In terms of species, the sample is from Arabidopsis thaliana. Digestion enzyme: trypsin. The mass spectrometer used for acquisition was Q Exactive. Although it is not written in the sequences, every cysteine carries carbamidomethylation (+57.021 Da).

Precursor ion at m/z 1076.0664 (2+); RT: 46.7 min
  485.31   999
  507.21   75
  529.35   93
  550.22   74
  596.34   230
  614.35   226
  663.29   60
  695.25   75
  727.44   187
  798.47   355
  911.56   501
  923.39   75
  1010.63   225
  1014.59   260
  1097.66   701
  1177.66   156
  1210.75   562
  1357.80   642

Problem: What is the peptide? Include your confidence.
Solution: YEVDTDAFLSVLALEPIQK - 99%

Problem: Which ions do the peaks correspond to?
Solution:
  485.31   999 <y4>
  507.21   75 <b4>
  529.35   93 <n/a>
  550.22   74 <n/a>
  596.34   230 <y5-H2O>
  614.35   226 <y5>
  663.29   60 <n/a>
  695.25   75 <n/a>
  727.44   187 <y6>
  798.47   355 <y7>
  911.56   501 <y8>
  923.39   75 <b8-H2O>
  1010.63   225 <y9>
  1014.59   260 <n/a>
  1097.66   701 <y10>
  1177.66   156 <n/a>
  1210.75   562 <y11>
  1357.80   642 <y12>

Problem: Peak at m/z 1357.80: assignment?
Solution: Assignment for m/z 1357.80: y12, i.e. the last 12 residues (FLSVLALEPIQK), charge 1+.

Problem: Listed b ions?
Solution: b4.